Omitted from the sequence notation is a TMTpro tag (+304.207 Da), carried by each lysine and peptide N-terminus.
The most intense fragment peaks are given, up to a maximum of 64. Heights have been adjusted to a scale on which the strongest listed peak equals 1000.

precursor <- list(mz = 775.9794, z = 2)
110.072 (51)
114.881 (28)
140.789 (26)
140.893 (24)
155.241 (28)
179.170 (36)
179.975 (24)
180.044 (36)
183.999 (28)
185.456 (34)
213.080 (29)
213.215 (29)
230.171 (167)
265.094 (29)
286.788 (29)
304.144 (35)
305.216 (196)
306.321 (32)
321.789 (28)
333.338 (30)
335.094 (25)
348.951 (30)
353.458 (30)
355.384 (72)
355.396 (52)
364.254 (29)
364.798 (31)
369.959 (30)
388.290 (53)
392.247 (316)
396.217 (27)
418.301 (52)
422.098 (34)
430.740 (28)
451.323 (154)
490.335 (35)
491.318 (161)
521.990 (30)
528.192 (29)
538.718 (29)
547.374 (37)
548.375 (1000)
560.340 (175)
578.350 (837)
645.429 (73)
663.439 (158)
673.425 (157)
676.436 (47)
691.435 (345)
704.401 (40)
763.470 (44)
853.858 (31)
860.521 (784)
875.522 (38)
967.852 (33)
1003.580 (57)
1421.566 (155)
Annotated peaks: 305.22 (whole tag), 364.25 (a1), 392.25 (b1), 451.32 (y1), 491.32 (b2), 548.38 (y2), 560.34 (b3-H2O), 578.35 (b3), 663.44 (a4), 673.43 (b4-H2O), 676.44 (y4), 691.44 (b4), 763.47 (y5), 860.52 (y6), 875.52 (b6), 1003.58 (b8)
Assignment: SVSIPSGAPK (0.99)
Mods: only the fixed ones
Formula: C57[13C]14H121N13[15N]4O20
Theoretical neutral mass: 1549.9325 Da
Bonds covered: 8 of 9
Source protein: Eukaryotic peptide chain release factor GTP-binding subunit ERF3B (Gspt2, Q149F3)
Position in protein: 195-204
Neutral mass: 1549.944 Da
Residues whose order the peaks leave open: G7-A8

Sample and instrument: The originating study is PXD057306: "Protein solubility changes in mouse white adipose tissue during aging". Sampled organism(s): Mus musculus. The study examines how protein solubility (the insoluble proteome) changes in mouse white adipose tissue with aging. Soluble and insoluble tissue fractions were labeled with 18-plex TMT, pooled into one mix, and analyzed as a series of basic pH reverse phase fractions. Conditions of this sample: run type: fraction series; material: white adipose tissue; fraction: basic pH reverse phase fraction 34. Peptides were produced with trypsin as the protease. Instrument = Q Exactive HF; fragmentation = HCD.